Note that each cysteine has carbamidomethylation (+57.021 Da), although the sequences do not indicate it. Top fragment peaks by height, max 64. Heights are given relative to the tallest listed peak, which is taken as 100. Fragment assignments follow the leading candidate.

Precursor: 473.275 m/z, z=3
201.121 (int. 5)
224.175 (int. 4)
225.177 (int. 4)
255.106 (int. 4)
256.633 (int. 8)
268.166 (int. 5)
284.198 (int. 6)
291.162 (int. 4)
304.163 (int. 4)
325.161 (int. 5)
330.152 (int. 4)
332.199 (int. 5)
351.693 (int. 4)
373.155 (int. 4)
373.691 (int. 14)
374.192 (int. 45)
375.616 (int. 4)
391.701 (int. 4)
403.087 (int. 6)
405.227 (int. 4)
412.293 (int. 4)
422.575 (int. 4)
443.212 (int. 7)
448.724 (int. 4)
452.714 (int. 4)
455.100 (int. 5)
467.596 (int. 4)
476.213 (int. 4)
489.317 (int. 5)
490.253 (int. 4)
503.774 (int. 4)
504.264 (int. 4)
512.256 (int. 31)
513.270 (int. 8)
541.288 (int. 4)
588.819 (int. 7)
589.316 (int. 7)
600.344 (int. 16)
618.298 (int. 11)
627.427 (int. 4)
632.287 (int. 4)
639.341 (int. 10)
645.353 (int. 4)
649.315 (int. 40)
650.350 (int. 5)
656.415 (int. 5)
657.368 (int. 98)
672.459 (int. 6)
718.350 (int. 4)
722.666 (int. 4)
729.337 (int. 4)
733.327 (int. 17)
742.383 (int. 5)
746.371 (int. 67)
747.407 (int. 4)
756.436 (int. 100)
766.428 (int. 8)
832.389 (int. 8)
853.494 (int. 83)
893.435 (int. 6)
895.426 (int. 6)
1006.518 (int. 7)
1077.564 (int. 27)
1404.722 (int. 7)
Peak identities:
* 304.163 = y2
* 512.256 = y4
* 256.633 = y4^2
* 649.315 = y5
* 325.161 = y5^2
* 746.371 = y6
* 373.691 = y6^2
* 893.435 = y7
* 1006.518 = y8
* 503.774 = y8^2
* 1077.564 = y9
* 588.819 = y10^2
* 645.353 = y11^2
* 412.293 = b4
* 632.287 = y5-NH3
* 729.337 = y6-NH3
* 224.175 = b2-H2O
* 467.596 = precursor-NH3^3
* 284.198 = IVA internal
* 332.199 = ALF internal
* 443.212 = PHHA internal
* 589.316 = y10^2 isotope
Hits:
1. KIVALFPHHAER (near certain)
Formula: C66H104N20O15
Monoisotopic mass: 1416.7990 Da
Matched intensity: 33%
Bond coverage: 9 of 11
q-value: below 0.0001
Protein's organism: Caulobacter vibrioides
Residues the ladder does not order: H9-A10, E11-R12

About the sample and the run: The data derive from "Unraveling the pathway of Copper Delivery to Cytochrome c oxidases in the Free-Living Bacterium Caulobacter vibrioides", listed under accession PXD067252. The sample material stems from Caulobacter vibrioides NA1000. Experimental condition: strain: NA1000; material: whole cells. The enzyme used for digestion was trypsin. Acquisition was done on timsTOF Pro.